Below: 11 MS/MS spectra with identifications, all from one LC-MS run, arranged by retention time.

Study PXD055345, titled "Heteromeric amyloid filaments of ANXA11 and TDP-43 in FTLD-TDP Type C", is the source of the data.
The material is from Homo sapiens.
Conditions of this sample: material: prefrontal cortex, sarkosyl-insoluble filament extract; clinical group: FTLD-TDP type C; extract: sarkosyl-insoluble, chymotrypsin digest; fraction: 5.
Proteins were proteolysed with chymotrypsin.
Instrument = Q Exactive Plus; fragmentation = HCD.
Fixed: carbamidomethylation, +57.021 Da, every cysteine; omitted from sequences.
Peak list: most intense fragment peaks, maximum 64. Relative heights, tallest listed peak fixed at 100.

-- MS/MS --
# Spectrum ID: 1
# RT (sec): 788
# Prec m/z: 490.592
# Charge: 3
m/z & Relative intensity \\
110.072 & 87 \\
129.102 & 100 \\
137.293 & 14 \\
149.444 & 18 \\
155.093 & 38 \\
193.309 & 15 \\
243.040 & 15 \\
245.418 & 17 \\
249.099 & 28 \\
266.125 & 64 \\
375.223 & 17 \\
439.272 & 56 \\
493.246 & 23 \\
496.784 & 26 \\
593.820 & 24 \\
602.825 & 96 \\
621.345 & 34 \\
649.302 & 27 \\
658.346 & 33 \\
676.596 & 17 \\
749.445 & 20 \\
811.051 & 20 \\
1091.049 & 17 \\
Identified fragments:
y4+ 493.246
y5+ 621.345
y6+ 749.445
y6++ 375.223
y7++ 439.272
y8++ 496.784
y10++ 602.825
b2+ 266.125
y10-H2O++ 593.820
y11-NH3++ 658.346
b2-NH3+ 249.099
Imm-H 110.072
Proposed peptide: HQPDDKKKNRGF
Estimated probability: 99%
Not ruled out: n/a
Molecular formula: C63H100N22O19
Matched intensity: 63%
Backbone bonds with an ion: 6 of 11
Neutral mass: 1468.754 Da

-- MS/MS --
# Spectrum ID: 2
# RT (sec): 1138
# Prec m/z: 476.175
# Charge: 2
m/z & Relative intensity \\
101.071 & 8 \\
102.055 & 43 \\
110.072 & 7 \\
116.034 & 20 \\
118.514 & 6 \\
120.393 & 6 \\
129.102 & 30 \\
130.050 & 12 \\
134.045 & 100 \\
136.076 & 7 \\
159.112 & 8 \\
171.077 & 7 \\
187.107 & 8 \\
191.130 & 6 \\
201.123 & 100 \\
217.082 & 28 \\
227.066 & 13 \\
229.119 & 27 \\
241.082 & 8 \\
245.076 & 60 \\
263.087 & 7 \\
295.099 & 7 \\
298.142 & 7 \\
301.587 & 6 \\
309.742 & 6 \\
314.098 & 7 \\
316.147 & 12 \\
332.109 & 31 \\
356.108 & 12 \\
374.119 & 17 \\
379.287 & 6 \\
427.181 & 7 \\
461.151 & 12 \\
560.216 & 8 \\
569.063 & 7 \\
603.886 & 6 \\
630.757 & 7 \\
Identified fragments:
y1+ 134.045
y2+ 263.087
b2+ 229.119
b3+ 316.147
b5+ 560.216
y1-H2O+ 116.034
y2-H2O+ 245.076
y3-H2O+ 374.119
b3-H2O+ 298.142
b4-H2O+ 427.181
a2+ 201.123
int(SE) 217.082
int(SED-H2O) 314.098
int(SED) 332.109
int(SEDE) 461.151
Imm-E 102.055
Proposed peptide: DISEDEED
Estimated probability: 90%
Not ruled out: n/a
Molecular formula: C36H54N8O22
Matched intensity: 73%
Backbone bonds with an ion: 5 of 7
Neutral mass: 950.335 Da

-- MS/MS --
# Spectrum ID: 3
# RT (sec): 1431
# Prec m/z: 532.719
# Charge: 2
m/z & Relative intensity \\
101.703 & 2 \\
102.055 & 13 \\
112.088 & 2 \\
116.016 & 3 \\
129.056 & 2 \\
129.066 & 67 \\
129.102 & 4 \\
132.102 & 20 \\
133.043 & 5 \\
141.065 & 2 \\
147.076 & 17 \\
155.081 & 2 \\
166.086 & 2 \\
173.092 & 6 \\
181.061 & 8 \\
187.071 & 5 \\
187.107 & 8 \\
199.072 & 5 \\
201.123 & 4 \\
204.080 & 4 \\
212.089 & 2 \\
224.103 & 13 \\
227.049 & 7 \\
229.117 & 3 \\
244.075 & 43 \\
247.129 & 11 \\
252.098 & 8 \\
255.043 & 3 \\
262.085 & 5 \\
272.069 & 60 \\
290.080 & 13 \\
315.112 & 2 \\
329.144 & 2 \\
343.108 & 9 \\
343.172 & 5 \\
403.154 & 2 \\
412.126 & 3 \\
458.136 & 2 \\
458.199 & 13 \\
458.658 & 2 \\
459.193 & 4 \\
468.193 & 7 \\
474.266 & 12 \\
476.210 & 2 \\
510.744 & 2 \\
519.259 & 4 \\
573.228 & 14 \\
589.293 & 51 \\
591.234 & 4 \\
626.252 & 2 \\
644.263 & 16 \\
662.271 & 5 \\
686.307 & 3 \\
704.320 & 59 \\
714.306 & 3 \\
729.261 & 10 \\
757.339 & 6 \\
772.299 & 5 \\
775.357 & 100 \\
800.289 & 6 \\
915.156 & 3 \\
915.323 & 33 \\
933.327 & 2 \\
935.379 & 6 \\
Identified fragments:
y1+ 132.102
y2+ 247.129
y4+ 474.266
y5+ 589.293
y6+ 704.320
y7+ 775.357
y8+ 935.379
y8++ 468.193
b2+ 290.080
b8+ 933.327
y2-H2O+ 229.117
y6-H2O+ 686.307
y7-H2O+ 757.339
y8-H2O++ 459.193
b2-H2O+ 272.069
b3-H2O+ 343.108
b4-H2O+ 458.136
b6-H2O+ 729.261
b8-H2O+ 915.323
b8-NH3++ 458.658
a1+ 102.055
a2+ 262.085
int(AD) 187.071
int(DRA) 343.172
int(ADDR) 458.199
Imm-R-NH3 112.088
Imm-C(cam) 133.043
Proposed peptide: ECADDRADL
Estimated probability: 99%
Not ruled out: n/a
Molecular formula: C40H65N13O19S
Matched intensity: 62%
Backbone bonds with an ion: 7 of 8
Neutral mass: 1063.423 Da

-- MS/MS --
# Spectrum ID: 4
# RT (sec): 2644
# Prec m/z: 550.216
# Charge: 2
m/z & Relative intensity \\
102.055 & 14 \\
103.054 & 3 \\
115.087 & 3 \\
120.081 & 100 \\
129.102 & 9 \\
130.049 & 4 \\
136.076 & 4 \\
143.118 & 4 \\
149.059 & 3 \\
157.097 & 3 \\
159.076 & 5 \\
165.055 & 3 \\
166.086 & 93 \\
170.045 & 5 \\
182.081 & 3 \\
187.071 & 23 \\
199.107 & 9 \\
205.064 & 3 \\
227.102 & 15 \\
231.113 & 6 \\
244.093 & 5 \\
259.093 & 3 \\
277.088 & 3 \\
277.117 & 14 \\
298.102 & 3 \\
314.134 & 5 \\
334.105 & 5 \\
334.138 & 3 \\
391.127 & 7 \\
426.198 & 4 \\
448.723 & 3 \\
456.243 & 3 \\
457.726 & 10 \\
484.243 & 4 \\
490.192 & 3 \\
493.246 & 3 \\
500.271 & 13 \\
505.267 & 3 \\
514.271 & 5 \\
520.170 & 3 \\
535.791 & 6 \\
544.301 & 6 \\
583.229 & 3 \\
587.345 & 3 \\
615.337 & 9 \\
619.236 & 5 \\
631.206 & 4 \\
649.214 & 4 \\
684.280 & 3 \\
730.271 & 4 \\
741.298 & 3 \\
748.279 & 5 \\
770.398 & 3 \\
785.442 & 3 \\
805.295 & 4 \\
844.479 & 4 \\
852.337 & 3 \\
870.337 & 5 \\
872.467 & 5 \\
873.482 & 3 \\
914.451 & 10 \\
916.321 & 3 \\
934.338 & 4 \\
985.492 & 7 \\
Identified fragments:
y1+ 166.086
b2+ 157.097
b5+ 490.192
b6+ 619.236
b7+ 748.279
b8+ 805.295
b9+ 934.338
y2-H2O+ 277.117
y3-H2O+ 334.138
b5-CH4SO+ 426.198
b7-CH4SO+ 684.280
b7-H2O+ 730.271
b8-CH4SO+ 741.298
b9-H2O+ 916.321
a2+ 129.102
int(GE-CO) 159.076
int(GE) 187.071
int(GM(ox)) 205.064
int(GEG) 244.093
int(EE) 259.093
int(EGM(ox)) 334.105
int(GEGM(ox)) 391.127
Imm-E 102.055
Imm-F 120.081
Proposed peptide: VGEGM(ox)EEGEF
Estimated probability: 90%
Not ruled out: n/a
Molecular formula: C45H66N10O20S
Matched intensity: 63%
Backbone bonds with an ion: 6 of 9
Neutral mass: 1098.417 Da

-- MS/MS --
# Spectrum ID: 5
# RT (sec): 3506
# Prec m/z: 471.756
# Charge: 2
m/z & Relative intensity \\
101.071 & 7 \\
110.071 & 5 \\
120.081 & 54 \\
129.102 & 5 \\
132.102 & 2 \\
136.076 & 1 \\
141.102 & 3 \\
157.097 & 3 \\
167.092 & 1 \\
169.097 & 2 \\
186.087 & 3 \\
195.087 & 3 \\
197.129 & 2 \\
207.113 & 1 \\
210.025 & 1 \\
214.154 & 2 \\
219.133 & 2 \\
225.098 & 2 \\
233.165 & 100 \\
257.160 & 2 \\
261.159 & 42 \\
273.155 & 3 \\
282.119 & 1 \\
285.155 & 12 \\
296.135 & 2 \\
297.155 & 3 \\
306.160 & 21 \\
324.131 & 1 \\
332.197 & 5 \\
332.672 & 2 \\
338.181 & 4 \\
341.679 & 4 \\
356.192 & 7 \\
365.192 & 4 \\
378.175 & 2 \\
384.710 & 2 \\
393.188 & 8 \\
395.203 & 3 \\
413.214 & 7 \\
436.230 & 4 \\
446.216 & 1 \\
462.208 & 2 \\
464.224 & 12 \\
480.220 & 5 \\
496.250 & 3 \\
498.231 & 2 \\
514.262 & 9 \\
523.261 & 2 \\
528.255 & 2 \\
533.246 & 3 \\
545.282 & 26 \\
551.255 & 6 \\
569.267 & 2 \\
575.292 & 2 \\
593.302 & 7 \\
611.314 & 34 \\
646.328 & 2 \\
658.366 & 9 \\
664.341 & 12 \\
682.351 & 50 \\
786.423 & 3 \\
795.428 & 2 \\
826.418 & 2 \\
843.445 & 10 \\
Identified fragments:
y1+ 132.102
y2+ 219.133
y3+ 356.192
y4+ 413.214
y4++ 207.113
y5+ 514.262
y6+ 611.314
y6++ 306.160
y7+ 682.351
y7++ 341.679
y8+ 795.428
b2+ 261.159
b3+ 332.197
y3-H2O+ 338.181
y4-H2O+ 395.203
y5-H2O+ 496.250
y6-H2O+ 593.302
y6-H2O++ 297.155
y7-H2O+ 664.341
y7-H2O++ 332.672
a2+ 233.165
int(AP-CO) 141.102
int(GH-CO) 167.092
int(AP) 169.097
int(GH) 195.087
int(HS) 225.098
int(GHS) 282.119
int(TGH) 296.135
int(PTGH) 393.188
int(PTGHS) 480.220
Imm-H 110.071
Imm-F 120.081
Proposed peptide: FIAPTGHSL
Estimated probability: 99%
Not ruled out: n/a
Molecular formula: C44H67N11O12
Matched intensity: 74%
Backbone bonds with an ion: 8 of 8
Neutral mass: 941.497 Da
Probably co-isolated: VGQIPRSW, charge 2, m/z 471.76; its peaks: b2+ 157.097, b3+ 285.155, y4+ 545.282, y5+ 658.366, y6+ 786.423, y7+ 843.445

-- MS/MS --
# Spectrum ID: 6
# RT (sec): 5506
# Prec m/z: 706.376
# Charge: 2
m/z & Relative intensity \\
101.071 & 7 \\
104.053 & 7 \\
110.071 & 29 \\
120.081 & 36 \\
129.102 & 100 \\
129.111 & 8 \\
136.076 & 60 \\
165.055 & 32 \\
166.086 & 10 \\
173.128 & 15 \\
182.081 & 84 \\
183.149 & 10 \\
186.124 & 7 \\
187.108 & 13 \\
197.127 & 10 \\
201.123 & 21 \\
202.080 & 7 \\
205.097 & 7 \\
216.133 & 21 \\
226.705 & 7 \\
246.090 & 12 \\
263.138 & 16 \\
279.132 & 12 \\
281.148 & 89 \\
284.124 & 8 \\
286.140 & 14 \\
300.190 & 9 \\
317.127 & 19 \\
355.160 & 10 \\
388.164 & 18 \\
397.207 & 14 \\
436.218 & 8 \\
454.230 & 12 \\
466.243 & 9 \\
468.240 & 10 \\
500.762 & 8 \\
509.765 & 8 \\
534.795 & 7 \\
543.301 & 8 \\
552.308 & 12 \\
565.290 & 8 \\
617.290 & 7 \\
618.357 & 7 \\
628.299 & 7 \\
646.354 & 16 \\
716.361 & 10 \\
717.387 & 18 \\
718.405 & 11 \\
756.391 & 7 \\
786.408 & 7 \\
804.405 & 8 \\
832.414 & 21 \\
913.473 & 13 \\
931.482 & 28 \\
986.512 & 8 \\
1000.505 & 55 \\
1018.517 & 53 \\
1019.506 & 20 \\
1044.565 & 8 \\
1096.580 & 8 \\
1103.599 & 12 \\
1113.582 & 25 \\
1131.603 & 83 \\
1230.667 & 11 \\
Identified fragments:
y1+ 182.081
y2+ 281.148
b2+ 216.133
b4+ 436.218
b6+ 646.354
b7+ 717.387
b8+ 832.414
b9+ 931.482
b9++ 466.243
b10+ 1018.517
b10++ 509.765
b11+ 1131.603
b12+ 1230.667
y2-H2O+ 263.138
b9-H2O+ 913.473
b10-H2O+ 1000.505
b10-H2O++ 500.762
b11-H2O+ 1113.582
a6+ 618.357
a11+ 1103.599
int(SI-CO) 173.128
int(VS) 187.108
int(SI) 201.123
int(ADV) 286.140
int(VSI) 300.190
int(PIAD) 397.207
Imm-Y 136.076
Proposed peptide: SKYGPIADVSIVY
Estimated probability: 99%
Not ruled out: n/a
Molecular formula: C66H102N14O20
Matched intensity: 59%
Backbone bonds with an ion: 9 of 12
Neutral mass: 1410.737 Da

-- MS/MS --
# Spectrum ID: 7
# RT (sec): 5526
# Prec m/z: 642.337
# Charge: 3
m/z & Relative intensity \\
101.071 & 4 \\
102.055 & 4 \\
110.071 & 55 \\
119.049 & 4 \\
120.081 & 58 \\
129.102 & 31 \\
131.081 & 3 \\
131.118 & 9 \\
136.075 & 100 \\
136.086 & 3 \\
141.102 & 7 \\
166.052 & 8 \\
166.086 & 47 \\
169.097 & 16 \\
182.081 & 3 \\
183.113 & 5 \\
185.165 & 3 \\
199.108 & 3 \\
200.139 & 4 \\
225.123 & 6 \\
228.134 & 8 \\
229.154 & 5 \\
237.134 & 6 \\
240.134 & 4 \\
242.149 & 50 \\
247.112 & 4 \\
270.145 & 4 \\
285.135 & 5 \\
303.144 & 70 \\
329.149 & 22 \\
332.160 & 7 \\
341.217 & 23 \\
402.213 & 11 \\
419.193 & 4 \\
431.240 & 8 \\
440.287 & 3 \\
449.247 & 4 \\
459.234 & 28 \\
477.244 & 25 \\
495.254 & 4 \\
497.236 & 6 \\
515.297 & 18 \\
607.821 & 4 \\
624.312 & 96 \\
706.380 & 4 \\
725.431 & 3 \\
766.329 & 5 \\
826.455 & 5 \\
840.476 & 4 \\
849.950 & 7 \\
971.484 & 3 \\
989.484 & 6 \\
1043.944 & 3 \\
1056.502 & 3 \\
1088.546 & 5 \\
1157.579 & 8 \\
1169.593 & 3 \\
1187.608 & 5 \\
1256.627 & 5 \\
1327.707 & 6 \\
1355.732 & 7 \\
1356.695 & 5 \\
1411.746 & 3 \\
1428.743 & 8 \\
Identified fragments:
y1+ 166.086
y2+ 329.149
y4+ 497.236
b2+ 242.149
b3+ 341.217
b4+ 440.287
b11++ 607.821
b12+ 1327.707
b2-NH3+ 225.123
b13-NH3+ 1411.746
b13-NH3++ 706.380
int(TPA) 270.145
int(PAY) 332.160
Imm-Q 101.071
Imm-E 102.055
Imm-F 120.081
Imm-Y 136.075
Proposed peptide: IQVVTTEGRTELTPAYF
Estimated probability: 99%
Not ruled out: n/a
Molecular formula: C87H137N21O28
Matched intensity: 39%
Backbone bonds with an ion: 8 of 16
Neutral mass: 1923.989 Da

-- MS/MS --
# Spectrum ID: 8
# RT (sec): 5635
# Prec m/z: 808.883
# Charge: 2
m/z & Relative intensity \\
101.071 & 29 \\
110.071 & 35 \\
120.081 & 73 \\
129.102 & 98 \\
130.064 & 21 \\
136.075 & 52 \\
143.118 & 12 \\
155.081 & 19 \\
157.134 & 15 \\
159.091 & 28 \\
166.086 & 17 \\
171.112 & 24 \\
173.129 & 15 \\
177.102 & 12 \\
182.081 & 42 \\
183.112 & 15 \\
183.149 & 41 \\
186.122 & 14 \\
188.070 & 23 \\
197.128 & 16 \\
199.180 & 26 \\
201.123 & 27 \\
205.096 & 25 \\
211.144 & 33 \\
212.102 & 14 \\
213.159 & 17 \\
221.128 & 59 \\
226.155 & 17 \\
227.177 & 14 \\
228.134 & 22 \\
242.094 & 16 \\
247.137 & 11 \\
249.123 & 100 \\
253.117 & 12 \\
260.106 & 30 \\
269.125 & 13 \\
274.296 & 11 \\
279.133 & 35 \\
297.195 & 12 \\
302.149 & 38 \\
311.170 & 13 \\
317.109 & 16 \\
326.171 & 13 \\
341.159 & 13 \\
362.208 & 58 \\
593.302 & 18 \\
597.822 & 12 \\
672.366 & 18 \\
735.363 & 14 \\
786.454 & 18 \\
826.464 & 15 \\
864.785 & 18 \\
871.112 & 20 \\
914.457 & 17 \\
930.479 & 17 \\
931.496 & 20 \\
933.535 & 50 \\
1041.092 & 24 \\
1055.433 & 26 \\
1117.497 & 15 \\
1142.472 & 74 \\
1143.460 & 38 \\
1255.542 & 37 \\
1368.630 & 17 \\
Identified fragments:
y1+ 205.096
y8+ 1055.433
y9+ 1142.472
y10+ 1255.542
y11+ 1368.630
b2+ 249.123
b3+ 362.208
a2+ 221.128
Imm-F 120.081
Imm-Y 136.075
Imm-W 159.091
Proposed peptide: TFLISSDYERAEW
Estimated probability: 90%
Not ruled out: n/a
Molecular formula: C74H105N17O24
Matched intensity: 32%
Backbone bonds with an ion: 5 of 12
Neutral mass: 1615.751 Da

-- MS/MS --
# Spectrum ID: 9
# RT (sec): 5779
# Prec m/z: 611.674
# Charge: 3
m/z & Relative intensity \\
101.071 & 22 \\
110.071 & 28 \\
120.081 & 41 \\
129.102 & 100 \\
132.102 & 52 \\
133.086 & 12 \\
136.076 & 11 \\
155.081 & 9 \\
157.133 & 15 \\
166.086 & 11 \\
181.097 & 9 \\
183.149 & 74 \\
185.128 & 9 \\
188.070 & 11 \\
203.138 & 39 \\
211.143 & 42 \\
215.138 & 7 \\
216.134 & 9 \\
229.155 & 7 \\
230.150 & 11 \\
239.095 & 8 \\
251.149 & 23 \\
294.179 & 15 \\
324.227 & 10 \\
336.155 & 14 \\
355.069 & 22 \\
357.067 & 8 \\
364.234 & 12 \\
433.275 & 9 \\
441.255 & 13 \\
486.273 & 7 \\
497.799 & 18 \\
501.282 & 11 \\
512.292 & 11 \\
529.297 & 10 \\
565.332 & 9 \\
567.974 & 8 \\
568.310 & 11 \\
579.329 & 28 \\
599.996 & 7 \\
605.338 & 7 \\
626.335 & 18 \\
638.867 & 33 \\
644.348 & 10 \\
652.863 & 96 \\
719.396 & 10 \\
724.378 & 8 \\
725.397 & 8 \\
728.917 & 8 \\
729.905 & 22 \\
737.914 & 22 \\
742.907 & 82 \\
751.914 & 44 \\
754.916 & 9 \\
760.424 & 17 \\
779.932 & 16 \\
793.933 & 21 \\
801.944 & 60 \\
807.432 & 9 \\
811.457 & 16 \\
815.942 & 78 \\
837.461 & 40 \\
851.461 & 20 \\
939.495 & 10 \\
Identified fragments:
y1+ 132.102
y2+ 203.138
y5+ 529.297
b4+ 441.255
b5+ 512.292
b6+ 626.335
b7+ 725.397
b9++ 497.799
b10++ 579.329
b11++ 652.863
b13++ 751.914
b14++ 815.942
b15++ 851.461
y2-H2O+ 185.128
b11-NH3++ 644.348
b13-H2O++ 742.907
b14-NH3++ 807.432
Imm-Q 101.071
Imm-F 120.081
Imm-Y 136.076
Proposed peptide: RGNLANVIRYFPTQAL
Estimated probability: 99%
Not ruled out: n/a
Molecular formula: C83H133N25O22
Matched intensity: 43%
Backbone bonds with an ion: 10 of 15
Neutral mass: 1832.000 Da

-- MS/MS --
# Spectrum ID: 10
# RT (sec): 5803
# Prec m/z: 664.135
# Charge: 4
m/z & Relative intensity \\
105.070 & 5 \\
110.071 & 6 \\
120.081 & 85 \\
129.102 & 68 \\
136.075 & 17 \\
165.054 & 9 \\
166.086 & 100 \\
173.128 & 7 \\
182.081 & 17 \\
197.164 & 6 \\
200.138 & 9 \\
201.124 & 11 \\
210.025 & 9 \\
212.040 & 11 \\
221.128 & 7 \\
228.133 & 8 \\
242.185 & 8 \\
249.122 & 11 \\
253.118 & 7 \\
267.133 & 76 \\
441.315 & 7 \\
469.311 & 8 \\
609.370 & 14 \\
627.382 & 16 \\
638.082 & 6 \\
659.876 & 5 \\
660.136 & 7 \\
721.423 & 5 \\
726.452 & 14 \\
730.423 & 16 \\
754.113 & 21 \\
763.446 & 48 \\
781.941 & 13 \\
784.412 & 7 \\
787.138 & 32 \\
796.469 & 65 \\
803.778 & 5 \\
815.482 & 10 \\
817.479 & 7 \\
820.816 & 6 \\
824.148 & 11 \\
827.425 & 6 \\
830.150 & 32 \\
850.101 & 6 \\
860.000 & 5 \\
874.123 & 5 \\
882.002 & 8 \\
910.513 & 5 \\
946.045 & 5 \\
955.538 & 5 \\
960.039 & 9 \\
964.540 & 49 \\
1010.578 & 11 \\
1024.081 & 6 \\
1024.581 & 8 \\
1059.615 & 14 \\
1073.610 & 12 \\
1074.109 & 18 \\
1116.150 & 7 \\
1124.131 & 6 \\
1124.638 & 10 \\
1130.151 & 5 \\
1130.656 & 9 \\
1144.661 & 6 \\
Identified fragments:
y1+ 166.086
y2+ 267.133
y18++ 964.540
b2+ 242.185
b5+ 469.311
b7+ 627.382
b8+ 726.452
b22+++ 730.423
b23++ 1144.661
b23+++ 763.446
b24+++ 796.469
b25+++ 830.150
y2-H2O+ 249.122
y18-H2O++ 955.538
b7-H2O+ 609.370
a5+ 441.315
p-NH3++++ 659.876
int(TV-CO) 173.128
int(TV) 201.124
int(IGG) 228.133
Imm-F 120.081
Proposed peptide: KIGGIGTVPVGRVETGILRPGMVVTF
Estimated probability: 90%
Not ruled out: n/a
Molecular formula: C120H205N33O32S
Matched intensity: 56%
Backbone bonds with an ion: 8 of 25
Neutral mass: 2652.511 Da

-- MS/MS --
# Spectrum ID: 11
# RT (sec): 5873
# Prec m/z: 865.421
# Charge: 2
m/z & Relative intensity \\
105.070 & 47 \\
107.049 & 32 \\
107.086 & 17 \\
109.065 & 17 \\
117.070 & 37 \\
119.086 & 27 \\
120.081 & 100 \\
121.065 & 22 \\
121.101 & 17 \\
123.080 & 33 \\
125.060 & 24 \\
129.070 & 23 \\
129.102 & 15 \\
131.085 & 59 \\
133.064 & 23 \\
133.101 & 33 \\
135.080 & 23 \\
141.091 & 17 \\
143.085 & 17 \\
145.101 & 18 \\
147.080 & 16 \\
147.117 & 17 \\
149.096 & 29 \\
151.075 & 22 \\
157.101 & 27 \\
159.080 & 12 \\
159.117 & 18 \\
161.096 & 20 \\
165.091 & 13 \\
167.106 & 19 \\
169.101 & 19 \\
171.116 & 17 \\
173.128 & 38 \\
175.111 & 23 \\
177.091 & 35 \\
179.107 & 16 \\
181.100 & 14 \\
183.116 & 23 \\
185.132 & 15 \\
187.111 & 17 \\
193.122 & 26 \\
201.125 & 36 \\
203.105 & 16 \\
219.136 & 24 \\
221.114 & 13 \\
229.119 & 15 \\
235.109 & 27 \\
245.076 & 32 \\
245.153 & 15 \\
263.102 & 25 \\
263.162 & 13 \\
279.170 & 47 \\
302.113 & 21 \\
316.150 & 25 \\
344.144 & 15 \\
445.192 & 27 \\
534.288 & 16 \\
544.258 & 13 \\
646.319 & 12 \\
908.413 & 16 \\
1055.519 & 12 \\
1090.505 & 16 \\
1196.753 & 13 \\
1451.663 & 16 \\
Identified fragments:
y2+ 279.170
b2+ 201.125
b3+ 316.150
b4+ 445.192
b5+ 544.258
b10+ 1090.505
b13+ 1451.663
b2-H2O+ 183.116
a2+ 173.128
int(DEV) 344.144
Imm-F 120.081
Proposed peptide: SLDEVMASKEVFDFL
Estimated probability: 90%
Not ruled out: n/a
Molecular formula: C78H120N16O26S
Matched intensity: 24%
Backbone bonds with an ion: 6 of 14
Neutral mass: 1728.827 Da